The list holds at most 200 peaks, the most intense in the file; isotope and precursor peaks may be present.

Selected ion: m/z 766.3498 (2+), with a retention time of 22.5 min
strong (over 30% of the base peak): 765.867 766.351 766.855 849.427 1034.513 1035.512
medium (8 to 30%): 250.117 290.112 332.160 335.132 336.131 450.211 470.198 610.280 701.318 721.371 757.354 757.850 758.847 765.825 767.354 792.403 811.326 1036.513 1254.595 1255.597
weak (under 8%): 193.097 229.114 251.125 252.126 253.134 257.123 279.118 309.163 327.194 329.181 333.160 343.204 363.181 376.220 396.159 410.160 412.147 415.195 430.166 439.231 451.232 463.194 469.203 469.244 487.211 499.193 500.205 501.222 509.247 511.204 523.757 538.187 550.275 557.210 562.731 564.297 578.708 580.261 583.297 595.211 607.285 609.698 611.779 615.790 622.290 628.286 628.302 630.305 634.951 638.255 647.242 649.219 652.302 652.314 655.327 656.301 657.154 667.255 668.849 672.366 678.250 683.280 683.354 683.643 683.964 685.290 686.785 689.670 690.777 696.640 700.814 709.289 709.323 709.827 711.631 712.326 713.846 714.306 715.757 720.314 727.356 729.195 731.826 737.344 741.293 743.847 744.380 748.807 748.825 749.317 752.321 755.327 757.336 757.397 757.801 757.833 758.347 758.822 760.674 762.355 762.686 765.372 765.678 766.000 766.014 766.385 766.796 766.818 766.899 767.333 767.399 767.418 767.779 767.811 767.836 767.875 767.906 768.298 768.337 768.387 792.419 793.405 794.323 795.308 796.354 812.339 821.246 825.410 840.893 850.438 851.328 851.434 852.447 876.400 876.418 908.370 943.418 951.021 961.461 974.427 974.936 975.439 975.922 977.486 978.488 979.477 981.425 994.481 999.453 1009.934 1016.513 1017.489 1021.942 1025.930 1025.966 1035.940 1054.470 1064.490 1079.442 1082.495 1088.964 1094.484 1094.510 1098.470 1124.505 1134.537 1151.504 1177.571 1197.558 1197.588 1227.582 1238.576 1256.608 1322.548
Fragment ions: 250.117 a2, 257.123 int. QGA, 335.132 b3, 363.181 y3, 450.211 y4, 509.247 y11-NH3++, 683.280 b6, 700.814 y14-NH3++, 701.318 y14-NH3++ isotope, 709.323 y14++, 709.827 y14++ isotope, 721.371 y7, 757.354 prec-H2O++, 757.833 prec-NH3++, 766.351 prec++, 792.403 y8, 793.405 y8 isotope, 794.323 b8-NH3, 811.326 b8, 849.427 y9, 851.328 b9-NH3, 977.486 y10, 978.488 y10 isotope, 1016.513 y11-H2O, 1017.489 y11-NH3, 1034.513 y11, 1035.512 y11 isotope, 1036.513 y11 2nd isotope, 1064.490 b11-H2O, 1082.495 b11, 1151.504 b12-H2O, 1197.588 y12, 1254.595 y13, 1255.597 y13 isotope, 1256.608 y13 2nd isotope
Ranked matches:
#1 (cam)-GYGYGQGAGTLSTDK (confidence 80%)

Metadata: The sample material stems from Homo sapiens. Conditions of this sample: material: esophagogastric junction tissue. The digesting enzyme was trypsin. Instrument of acquisition: autoflex.